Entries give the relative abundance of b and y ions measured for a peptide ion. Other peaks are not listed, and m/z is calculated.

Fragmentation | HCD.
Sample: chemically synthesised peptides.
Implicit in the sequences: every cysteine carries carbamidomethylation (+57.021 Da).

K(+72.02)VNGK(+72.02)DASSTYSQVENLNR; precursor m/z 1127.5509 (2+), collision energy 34
m/z 175.119 rel 53 ann y(1)
m/z 300.192 rel 25 ann b(2)
m/z 414.235 rel 37 ann b(3)
m/z 516.289 rel 31 ann y(4)
m/z 645.331 rel 48 ann y(5)
m/z 872.458 rel 28 ann y(7)
m/z 959.490 rel 58 ann y(8)
m/z 1122.554 rel 64 ann y(9)
m/z 1223.601 rel 33 ann y(10)
m/z 1310.634 rel 73 ann y(11)
m/z 1397.666 rel 100 ann y(12)
m/z 1468.703 rel 62 ann y(13)
m/z 1583.730 rel 84 ann y(14)

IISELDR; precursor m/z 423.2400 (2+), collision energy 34
m/z 175.119 rel 61 ann y(1)
m/z 227.175 rel 1 ann b(2)
m/z 290.146 rel 31 ann y(2)
m/z 310.156 rel 2 ann y(5)^2
m/z 314.207 rel 13 ann b(3)
m/z 366.698 rel 5 ann y(6)^2
m/z 403.230 rel 1 ann y(3)
m/z 443.250 rel 3 ann b(4)
m/z 532.273 rel 100 ann y(4)
m/z 732.389 rel 86 ann y(6)

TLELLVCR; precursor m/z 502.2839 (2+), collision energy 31
m/z 175.119 rel 83 ann y(1)
m/z 215.139 rel 66 ann b(2)
m/z 335.150 rel 14 ann y(2)
m/z 344.182 rel 24 ann b(3)
m/z 434.218 rel 16 ann y(3)
m/z 547.302 rel 23 ann y(4)
m/z 660.386 rel 37 ann y(5)
m/z 789.429 rel 100 ann y(6)
m/z 902.513 rel 7 ann y(7)

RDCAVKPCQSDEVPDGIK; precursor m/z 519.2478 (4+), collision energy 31
m/z 147.113 rel 18 ann y(1)
m/z 216.587 rel 1 ann b(3)^2
m/z 252.105 rel 4 ann b(4)^2
m/z 260.197 rel 6 ann y(2)
m/z 265.153 rel 34 ann y(5)^2
m/z 272.135 rel 3 ann b(2)
m/z 314.687 rel 2 ann y(6)^2
m/z 317.218 rel 19 ann y(3)
m/z 329.821 rel 1 ann b(8)^3
m/z 401.518 rel 9 ann b(10)^3
m/z 432.166 rel 7 ann b(3)
m/z 432.245 rel 16 ann y(4)
m/z 439.861 rel 1 ann b(11)^3
m/z 482.875 rel 1 ann b(12)^3
m/z 494.229 rel 10 ann b(8)^2
m/z 503.203 rel 12 ann b(4)
m/z 529.298 rel 100 ann y(5)
m/z 558.258 rel 5 ann b(9)^2
m/z 601.774 rel 3 ann b(10)^2
m/z 602.271 rel 42 ann b(5)
m/z 624.282 rel 1 ann y(11)^2
m/z 628.366 rel 10 ann y(6)
m/z 659.287 rel 39 ann b(11)^2
m/z 723.809 rel 28 ann b(12)^2
m/z 730.366 rel 15 ann b(6)
m/z 736.856 rel 1 ann y(13)^2
m/z 757.409 rel 8 ann y(7)
m/z 773.343 rel 5 ann b(13)^2
m/z 786.390 rel 1 ann y(14)^2
m/z 872.436 rel 3 ann y(8)
m/z 879.383 rel 1 ann b(15)^2
m/z 907.893 rel 2 ann b(16)^2
m/z 959.468 rel 2 ann y(9)
m/z 1115.508 rel 1 ann b(9)

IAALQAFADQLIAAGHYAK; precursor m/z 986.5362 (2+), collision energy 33
m/z 147.113 rel 16 ann y(1)
m/z 185.128 rel 57 ann b(2)
m/z 218.150 rel 5 ann y(2)
m/z 256.166 rel 100 ann b(3)
m/z 369.250 rel 15 ann b(4)
m/z 381.213 rel 13 ann y(3)
m/z 497.308 rel 7 ann b(5)
m/z 518.272 rel 21 ann y(4)
m/z 568.345 rel 13 ann b(6)
m/z 575.294 rel 35 ann y(5)
m/z 646.331 rel 37 ann y(6)
m/z 717.368 rel 65 ann y(7)
m/z 830.452 rel 43 ann y(8)
m/z 943.536 rel 19 ann y(9)
m/z 1071.595 rel 19 ann y(10)
m/z 1186.621 rel 33 ann y(11)
m/z 1257.659 rel 55 ann y(12)
m/z 1404.727 rel 56 ann y(13)
m/z 1475.764 rel 56 ann y(14)
m/z 1603.823 rel 19 ann y(15)

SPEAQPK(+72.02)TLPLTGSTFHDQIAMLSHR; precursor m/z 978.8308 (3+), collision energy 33
m/z 175.119 rel 42 ann y(1)
m/z 185.092 rel 44 ann b(2)
m/z 312.178 rel 7 ann y(2)
m/z 314.135 rel 73 ann b(3)
m/z 385.172 rel 49 ann b(4)
m/z 512.294 rel 39 ann y(4)
m/z 513.230 rel 35 ann b(5)
m/z 604.304 rel 12 ann y(10)^2
m/z 643.334 rel 16 ann y(5)
m/z 714.372 rel 32 ann y(6)
m/z 800.388 rel 9 ann y(14)^2
m/z 827.456 rel 14 ann y(7)
m/z 850.912 rel 8 ann y(15)^2
m/z 907.454 rel 5 ann y(16)^2
m/z 955.514 rel 41 ann y(8)
m/z 955.981 rel 100 ann y(17)^2
m/z 1012.523 rel 16 ann y(18)^2
m/z 1063.047 rel 16 ann y(19)^2
m/z 1070.541 rel 34 ann y(9)
m/z 1163.105 rel 6 ann y(20)^2
m/z 1207.600 rel 44 ann y(10)
m/z 1211.631 rel 71 ann y(21)^2
m/z 1311.179 rel 5 ann y(23)^2
m/z 1354.668 rel 16 ann y(11)
m/z 1455.716 rel 9 ann y(12)
m/z 1542.748 rel 13 ann y(13)
m/z 1599.770 rel 25 ann y(14)
m/z 1700.817 rel 12 ann y(15)
m/z 1910.954 rel 50 ann y(17)

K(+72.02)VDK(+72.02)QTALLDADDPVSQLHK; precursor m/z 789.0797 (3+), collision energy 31
m/z 147.113 rel 30 ann y(1)
m/z 284.172 rel 20 ann y(2)
m/z 300.192 rel 11 ann b(2)
m/z 306.677 rel 1 ann y(5)^2
m/z 372.200 rel 8 ann b(5)^2
m/z 397.256 rel 13 ann y(3)
m/z 404.737 rel 31 ann y(7)^2
m/z 415.219 rel 46 ann b(3)
m/z 422.724 rel 40 ann b(6)^2
m/z 458.243 rel 51 ann b(7)^2
m/z 462.251 rel 13 ann y(8)^2
m/z 514.785 rel 20 ann b(8)^2
m/z 525.314 rel 43 ann y(4)
m/z 612.346 rel 23 ann y(5)
m/z 615.335 rel 20 ann b(4)
m/z 669.338 rel 19 ann y(12)^2
m/z 711.415 rel 14 ann y(6)
m/z 725.880 rel 5 ann y(13)^2
m/z 743.393 rel 12 ann b(5)
m/z 761.399 rel 7 ann y(14)^2
m/z 779.386 rel 1 ann b(13)^2
m/z 808.468 rel 100 ann y(7)
m/z 844.441 rel 10 ann b(6)
m/z 877.446 rel 2 ann b(15)^2
m/z 915.478 rel 85 ann b(7)
m/z 923.495 rel 34 ann y(8)
m/z 1028.562 rel 19 ann b(8)
m/z 1038.521 rel 36 ann y(9)
m/z 1041.534 rel 3 ann b(18)^2
m/z 1109.559 rel 19 ann y(10)
m/z 1141.646 rel 3 ann b(9)
m/z 1224.585 rel 56 ann y(11)
m/z 1256.673 rel 5 ann b(10)
m/z 1337.670 rel 17 ann y(12)
m/z 1450.754 rel 8 ann y(13)

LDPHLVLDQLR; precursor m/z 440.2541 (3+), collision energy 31
m/z 175.119 rel 50 ann y(1)
m/z 229.118 rel 100 ann b(2)
m/z 266.148 rel 9 ann y(4)^2
m/z 288.203 rel 63 ann y(2)
m/z 288.661 rel 7 ann b(5)^2
m/z 326.171 rel 38 ann b(3)
m/z 372.224 rel 3 ann y(6)^2
m/z 416.262 rel 11 ann y(3)
m/z 463.230 rel 22 ann b(4)
m/z 497.296 rel 17 ann y(8)^2
m/z 531.289 rel 13 ann y(4)
m/z 545.822 rel 14 ann y(9)^2
m/z 576.314 rel 15 ann b(5)
m/z 603.336 rel 22 ann y(10)^2
m/z 644.373 rel 9 ann y(5)
m/z 675.382 rel 17 ann b(6)
m/z 743.441 rel 8 ann y(6)
m/z 788.466 rel 4 ann b(7)
m/z 856.525 rel 32 ann y(7)